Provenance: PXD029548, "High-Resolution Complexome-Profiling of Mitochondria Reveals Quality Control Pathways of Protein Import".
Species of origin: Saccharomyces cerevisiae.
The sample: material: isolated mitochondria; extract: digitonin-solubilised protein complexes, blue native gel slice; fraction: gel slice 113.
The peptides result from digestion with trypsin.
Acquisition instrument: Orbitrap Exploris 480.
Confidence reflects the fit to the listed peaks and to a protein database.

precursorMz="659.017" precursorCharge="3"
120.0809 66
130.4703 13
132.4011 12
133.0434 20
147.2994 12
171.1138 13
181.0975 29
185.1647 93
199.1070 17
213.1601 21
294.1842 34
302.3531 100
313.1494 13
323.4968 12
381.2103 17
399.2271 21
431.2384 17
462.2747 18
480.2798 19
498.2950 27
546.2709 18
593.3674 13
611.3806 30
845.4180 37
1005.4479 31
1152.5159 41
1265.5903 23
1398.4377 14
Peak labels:
294.1842	y2
431.2384	y3
546.2709	y4
845.4180	y7
1005.4479	y8
1152.5159	y9
1265.5903	y10
213.1601	b2
611.3806	b6
593.3674	b6-H2O
185.1647	a2
171.1138	PT-CO internal
181.0975	PT-H2O internal
199.1070	PT internal
399.2271	PTLS internal
498.2950	PTLSV internal
120.0809	Imm-F
133.0434	Imm-C(cam)
Peptide: VLPTLSVLFC[+57.0215]GEIDHFK, probability 99%
PTMs: carbamidomethylation on C10 | Formula: C92H143N21O25S | Backbone bonds with an ion: 9 of 16 | From protein: Mitochondrial import receptor subunit TOM40 (TOM40, P23644) | Residues: 332-348 | Precursor neutral mass: 1974.029 Da